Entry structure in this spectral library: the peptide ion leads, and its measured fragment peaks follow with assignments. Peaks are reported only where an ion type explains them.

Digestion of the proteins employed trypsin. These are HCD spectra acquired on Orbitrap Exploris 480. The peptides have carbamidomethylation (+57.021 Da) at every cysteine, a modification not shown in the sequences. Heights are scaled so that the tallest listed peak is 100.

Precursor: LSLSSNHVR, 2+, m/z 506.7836
-----
	110.07:33 [Imm-H]
	173.13:52 [a2]
	175.12:35 [y1]
	183.11:15 [b2-H2O]
	201.12:39 [b2]
	350.18:21 [y6^2]
	406.72:31 [y7^2]
	450.24:46 [y8^2]
	497.77:14 [precursor-H2O^2]
	612.32:32 [y5]
	699.35:100 [y6]
	794.42:18 [y7-H2O]
	812.44:58 [y7]
	899.47:51 [y8]
-----
Confidence: 90%

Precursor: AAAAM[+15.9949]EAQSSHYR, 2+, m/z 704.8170
-----
	115.09:10 [a2]
	143.08:34 [b2]
	175.12:18 [y1]
	214.12:66 [b3]
	219.08:12 [int. AM[+15.9949]]
	257.16:7 [a4]
	277.09:10 [int. M[+15.9949]E]
	285.15:31 [b4]
	338.18:20 [y2]
	348.12:9 [int. AM[+15.9949]E]
	361.15:9 [int. AAAM[+15.9949]]
	368.19:11 [b5-CH4SO]
	419.16:10 [int. AAM[+15.9949]E]
	432.19:10 [b5]
	475.24:15 [y3]
	530.74:7 [y9-CH4SO^2]
	561.23:11 [b6]
	562.27:15 [y4]
	562.74:22 [y9^2]
	566.27:17 [y10-CH4SO^2]
	598.26:30 [y10^2]
	601.78:16 [y11-CH4SO^2]
	625.26:8 [y11-NH3^2]
	632.27:10 [b7]
	633.78:51 [y11^2]
	637.30:7 [y12-CH4SO^2]
	649.30:52 [y5]
	669.30:12 [y12^2]
	672.82:100 [precursor-CH4SO^2]
	695.82:16 [precursor-H2O^2]
	696.30:15 [precursor-NH3^2]
	777.37:54 [y6]
	848.40:70 [y7]
	977.44:78 [y8]
	1060.48:23 [y9-CH4SO]
	1124.48:42 [y9]
	1131.52:10 [y10-CH4SO]
	1195.52:16 [y10]
	1234.51:10 [b12]
-----
Confidence: 99%